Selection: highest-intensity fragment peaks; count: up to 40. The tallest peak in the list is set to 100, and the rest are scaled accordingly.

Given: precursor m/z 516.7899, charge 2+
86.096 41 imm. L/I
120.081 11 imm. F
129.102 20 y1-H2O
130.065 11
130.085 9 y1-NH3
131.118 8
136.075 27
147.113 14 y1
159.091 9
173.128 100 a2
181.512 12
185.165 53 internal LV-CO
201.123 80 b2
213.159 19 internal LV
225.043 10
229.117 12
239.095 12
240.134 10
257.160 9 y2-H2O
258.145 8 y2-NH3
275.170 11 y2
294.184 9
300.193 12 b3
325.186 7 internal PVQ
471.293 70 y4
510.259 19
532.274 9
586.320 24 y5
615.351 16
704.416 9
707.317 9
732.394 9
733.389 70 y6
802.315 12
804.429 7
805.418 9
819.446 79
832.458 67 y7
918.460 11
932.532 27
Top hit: SLVFDPVQK
Estimated confidence: 99%
Other contenders: none
Elemental formula: C48H77N11O14; Explained intensity: 65%; Precursor neutral mass: 1031.565 Da; Specificity: one end was not made by the enzyme; Residues whose order the peaks leave open: S1-L2, P6-V7

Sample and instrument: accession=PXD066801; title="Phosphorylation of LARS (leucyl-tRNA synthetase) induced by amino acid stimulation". The material is from Homo sapiens. Conditions of this sample: strain: HEK293T; material: cells; genotype: overexpression of FLAG-tagged LARS; extract: anti-FLAG affinity purification, in-gel digest of LARS band. Proteins were subjected to digestion with trypsin. What were the spectra measured on? Orbitrap Eclipse.